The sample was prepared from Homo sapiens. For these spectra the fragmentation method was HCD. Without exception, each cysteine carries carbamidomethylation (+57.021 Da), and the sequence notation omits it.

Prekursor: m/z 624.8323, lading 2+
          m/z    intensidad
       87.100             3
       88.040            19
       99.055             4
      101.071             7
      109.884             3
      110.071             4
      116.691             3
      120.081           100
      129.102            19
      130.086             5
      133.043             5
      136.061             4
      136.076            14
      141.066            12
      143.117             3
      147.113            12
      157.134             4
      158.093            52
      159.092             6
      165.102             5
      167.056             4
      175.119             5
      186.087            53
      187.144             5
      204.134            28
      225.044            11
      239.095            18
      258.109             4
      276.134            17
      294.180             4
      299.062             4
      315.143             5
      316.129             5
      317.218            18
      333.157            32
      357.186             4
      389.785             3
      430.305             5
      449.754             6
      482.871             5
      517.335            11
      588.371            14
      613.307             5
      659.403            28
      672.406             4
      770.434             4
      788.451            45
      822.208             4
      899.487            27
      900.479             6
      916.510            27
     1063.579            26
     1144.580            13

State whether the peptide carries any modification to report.
No reportable modification.

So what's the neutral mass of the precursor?
A neutral mass of 1247.650 Da follows from (m/z − 1.00728) × 2.

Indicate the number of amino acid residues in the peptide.
A total of 12 residues.

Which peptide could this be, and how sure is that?
NAFQEAASLLGK
Probability: 99%

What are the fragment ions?
imm(Q): 101.071
imm(F): 120.081
y(1)-H2O: 129.102
y(1)-NH3: 130.086
y(1): 147.113
a(2): 158.093
b(2): 186.087
y(2): 204.134
int QE: 258.109
int FQ: 276.134
b(3)-H2O: 315.143
b(3)-NH3: 316.129
y(3): 317.218
b(3): 333.157
y(4): 430.305
y(9)-H2O^2+: 449.754
y(5): 517.335
y(6): 588.371
y(7): 659.403
y(8)-H2O: 770.434
y(8): 788.451
y(9)-NH3: 899.487
y(9): 916.510
y(10): 1063.579

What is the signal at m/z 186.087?
The identity of the m/z 186.087 peak is b(2): the first 2 residues (NA), charge 1+.